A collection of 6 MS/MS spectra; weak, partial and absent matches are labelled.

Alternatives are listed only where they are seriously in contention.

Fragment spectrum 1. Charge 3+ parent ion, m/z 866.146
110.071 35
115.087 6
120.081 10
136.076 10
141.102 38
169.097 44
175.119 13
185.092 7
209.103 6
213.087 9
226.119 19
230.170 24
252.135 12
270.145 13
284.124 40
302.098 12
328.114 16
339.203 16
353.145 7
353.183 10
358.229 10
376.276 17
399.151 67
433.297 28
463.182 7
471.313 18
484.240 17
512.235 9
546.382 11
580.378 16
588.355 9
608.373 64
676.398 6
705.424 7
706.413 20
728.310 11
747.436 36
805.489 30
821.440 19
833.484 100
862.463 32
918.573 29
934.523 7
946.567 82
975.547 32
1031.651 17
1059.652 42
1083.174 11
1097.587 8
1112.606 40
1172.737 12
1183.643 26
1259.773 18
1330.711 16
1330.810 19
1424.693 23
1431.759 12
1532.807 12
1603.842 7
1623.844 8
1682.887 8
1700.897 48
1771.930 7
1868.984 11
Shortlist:
* [TMT6plex]-QLHPQLLLPDDYLDC[Carbamidomethyl]LGK[TMT6plex]: 99%
Chemical formula: C112[13C]8H192N26[15N]2O33S
Share of listed intensity explained: 48%
Taxon: Homo sapiens
Peak identities: {"110.071": "H immonium", "136.076": "Y immonium", "230.170": "cleaved tag", "328.114": "int(PDD)", "339.203": "int(PQL)", "358.229": "b1", "376.276": "y1", "433.297": "y2", "471.313": "b2", "546.382": "y3", "580.378": "a3", "608.373": "b3", "705.424": "b4", "706.413": "y4", "805.489": "a5", "821.440": "y5", "833.484": "b5", "918.573": "a6", "934.523": "y6", "946.567": "b6", "1031.651": "a7", "1059.652": "b7", "1097.587": "y7", "1172.737": "b8", "1424.693": "y10"}

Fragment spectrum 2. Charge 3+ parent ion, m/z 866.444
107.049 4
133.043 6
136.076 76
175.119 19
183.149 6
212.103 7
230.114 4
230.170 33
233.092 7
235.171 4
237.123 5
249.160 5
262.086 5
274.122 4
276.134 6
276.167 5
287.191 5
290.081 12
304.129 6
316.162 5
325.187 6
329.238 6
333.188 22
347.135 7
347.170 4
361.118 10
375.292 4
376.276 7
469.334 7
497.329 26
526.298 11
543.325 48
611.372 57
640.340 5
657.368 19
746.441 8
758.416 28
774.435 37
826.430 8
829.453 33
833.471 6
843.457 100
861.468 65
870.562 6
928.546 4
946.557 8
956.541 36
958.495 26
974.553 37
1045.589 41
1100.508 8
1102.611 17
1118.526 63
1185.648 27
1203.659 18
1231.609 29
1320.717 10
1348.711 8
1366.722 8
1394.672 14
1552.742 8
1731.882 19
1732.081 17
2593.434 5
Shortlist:
* [TMT6plex]-GPINYSLAGTYIC[Carbamidomethyl]EATNPIGTR: 99%
Chemical formula: C111[13C]4H182N29[15N]O36S
Share of listed intensity explained: 88%
Taxon: Homo sapiens
Peak identities: {"133.043": "C(cam) immonium", "136.076": "Y immonium", "175.119": "y1", "212.103": "int(NP)", "230.114": "int(AGT)", "230.170": "cleaved tag", "262.086": "int(C[Carbamidomethyl]E-CO)", "274.122": "int(IC[Carbamidomethyl])", "276.167": "y2", "287.191": "b1", "290.081": "int(C[Carbamidomethyl]E)", "316.162": "y3-NH3", "325.187": "int(PIN)", "333.188": "y3", "361.118": "int(C[Carbamidomethyl]EA)", "469.334": "a3", "497.329": "b3", "526.298": "y5-NH3", "543.325": "y5", "611.372": "b4", "640.340": "y6-NH3", "657.368": "y6", "746.441": "a5", "758.416": "y7", "774.435": "b5", "829.453": "y8", "833.471": "a6", "843.457": "b6-H2O", "861.468": "b6", "946.557": "a7", "956.541": "b7-H2O", "958.495": "y9", "974.553": "b7", "1045.589": "b8", "1100.508": "y10-H2O", "1102.611": "b9", "1118.526": "y10", "1185.648": "b10-H2O", "1203.659": "b10", "1231.609": "y11", "1348.711": "b11-H2O", "1366.722": "b11", "1394.672": "y12", "1552.742": "y14"}

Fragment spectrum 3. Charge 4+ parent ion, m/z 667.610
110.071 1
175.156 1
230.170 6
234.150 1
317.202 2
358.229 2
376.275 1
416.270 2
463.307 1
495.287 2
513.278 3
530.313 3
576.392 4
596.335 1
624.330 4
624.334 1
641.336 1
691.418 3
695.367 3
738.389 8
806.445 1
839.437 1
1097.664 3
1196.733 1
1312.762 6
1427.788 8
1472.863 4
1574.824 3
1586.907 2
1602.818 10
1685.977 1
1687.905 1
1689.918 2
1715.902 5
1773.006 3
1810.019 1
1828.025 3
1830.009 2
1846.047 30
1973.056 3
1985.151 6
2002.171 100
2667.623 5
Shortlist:
* [TMT6plex]-QHEAPSNRPLNELLTPQGPSPR: 90%
Chemical formula: C112[13C]4H188N35[15N]O36
Share of listed intensity explained: 22%
Taxon: Homo sapiens
Peak identities: {"110.071": "H immonium", "230.170": "cleaved tag", "358.229": "b1", "495.287": "b2", "513.278": "y5", "596.335": "a3", "624.330": "b3", "641.336": "y6", "695.367": "b4", "738.389": "y7", "839.437": "y8", "1574.824": "a12", "1602.818": "b12", "1687.905": "a13", "1715.902": "b13", "1973.056": "y18"}

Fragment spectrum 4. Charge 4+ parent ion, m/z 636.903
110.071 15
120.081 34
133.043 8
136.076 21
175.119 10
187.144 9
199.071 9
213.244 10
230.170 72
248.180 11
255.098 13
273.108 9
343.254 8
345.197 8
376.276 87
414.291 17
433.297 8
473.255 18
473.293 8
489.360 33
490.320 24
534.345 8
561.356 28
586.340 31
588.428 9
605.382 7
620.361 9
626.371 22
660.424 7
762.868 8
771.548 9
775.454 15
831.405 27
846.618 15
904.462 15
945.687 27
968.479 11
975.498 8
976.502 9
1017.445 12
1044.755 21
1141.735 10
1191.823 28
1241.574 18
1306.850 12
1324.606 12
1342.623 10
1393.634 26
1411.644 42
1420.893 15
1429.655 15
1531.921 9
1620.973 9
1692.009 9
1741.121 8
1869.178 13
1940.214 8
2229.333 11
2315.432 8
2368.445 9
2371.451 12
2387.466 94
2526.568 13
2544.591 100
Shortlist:
* [TMT6plex]-LK[TMT6plex]AIEQLK[TMT6plex]EQAATGK[TMT6plex]: 90%
Chemical formula: C103[13C]16H206N24[15N]4O31
Share of listed intensity explained: 28%
Taxon: Homo sapiens
Peak identities: {"230.170": "cleaved tag", "343.254": "b1", "376.276": "y1", "433.297": "y2", "534.345": "y3", "605.382": "y4", "771.548": "b3", "1141.735": "b6", "1531.921": "y10", "1741.121": "b9", "1869.178": "b10", "1940.214": "b11", "2544.591": "prec"}

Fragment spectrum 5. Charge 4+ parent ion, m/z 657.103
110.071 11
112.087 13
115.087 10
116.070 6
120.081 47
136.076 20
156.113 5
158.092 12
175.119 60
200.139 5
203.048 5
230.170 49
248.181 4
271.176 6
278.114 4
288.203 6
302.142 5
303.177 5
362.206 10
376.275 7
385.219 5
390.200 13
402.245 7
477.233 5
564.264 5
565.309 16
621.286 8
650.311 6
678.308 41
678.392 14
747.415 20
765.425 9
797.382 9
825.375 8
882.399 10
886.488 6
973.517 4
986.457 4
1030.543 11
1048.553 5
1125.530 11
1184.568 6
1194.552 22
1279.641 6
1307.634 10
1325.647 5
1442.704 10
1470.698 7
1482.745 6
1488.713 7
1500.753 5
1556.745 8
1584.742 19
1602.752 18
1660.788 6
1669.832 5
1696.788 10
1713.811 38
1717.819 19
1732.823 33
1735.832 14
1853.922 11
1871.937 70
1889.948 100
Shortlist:
* [TMT6plex]-LFDDK[TMT6plex]LQNC[Carbamidomethyl]K[TMT6plex]EDEQR: 60%
* something unlisted: 40%
Peak identities: {"112.087": "R-NH3 immonium", "120.081": "F immonium", "158.092": "y1-NH3", "175.119": "y1", "230.170": "cleaved tag", "303.177": "y2", "1307.634": "y8"}

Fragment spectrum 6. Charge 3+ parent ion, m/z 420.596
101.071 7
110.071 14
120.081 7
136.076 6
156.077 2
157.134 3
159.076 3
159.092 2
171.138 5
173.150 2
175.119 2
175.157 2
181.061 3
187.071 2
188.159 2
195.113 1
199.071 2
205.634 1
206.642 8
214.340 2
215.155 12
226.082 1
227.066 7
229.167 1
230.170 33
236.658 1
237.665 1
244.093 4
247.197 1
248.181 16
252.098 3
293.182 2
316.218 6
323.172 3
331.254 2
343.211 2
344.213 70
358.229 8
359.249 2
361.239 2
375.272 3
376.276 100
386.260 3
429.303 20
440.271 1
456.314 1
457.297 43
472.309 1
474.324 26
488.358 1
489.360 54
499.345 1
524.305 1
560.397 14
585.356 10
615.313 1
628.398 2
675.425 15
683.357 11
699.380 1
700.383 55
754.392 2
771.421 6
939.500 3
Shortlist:
* [TMT6plex]-NIQDALK[TMT6plex]: 99%
Chemical formula: C50[13C]8H100N12[15N]2O16
Share of listed intensity explained: 73%
Taxon: Homo sapiens
Peak identities: {"101.071": "Q immonium", "159.076": "int(DA-CO)", "187.071": "int(DA)", "230.170": "cleaved tag", "244.093": "int(QD)", "316.218": "a1", "344.213": "b1", "359.249": "y1-NH3", "376.276": "y1", "429.303": "a2", "440.271": "b2-NH3", "457.297": "b2", "489.360": "y2", "560.397": "y3", "585.356": "b3", "675.425": "y4", "683.357": "b4-NH3", "700.383": "b4", "754.392": "b5-NH3", "771.421": "b5"}

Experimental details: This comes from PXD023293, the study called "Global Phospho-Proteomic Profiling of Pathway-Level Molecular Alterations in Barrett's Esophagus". Sample organism: Homo sapiens. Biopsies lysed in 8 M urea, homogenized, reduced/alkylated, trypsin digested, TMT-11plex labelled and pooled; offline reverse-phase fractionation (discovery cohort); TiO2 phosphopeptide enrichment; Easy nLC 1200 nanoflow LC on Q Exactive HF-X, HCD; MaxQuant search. Peptides were generated by digestion with trypsin. The mass spectrometer was Q Exactive HF-X. Multiply charged fragments may be listed at their singly charged m/z, since the data were charge-deconvoluted.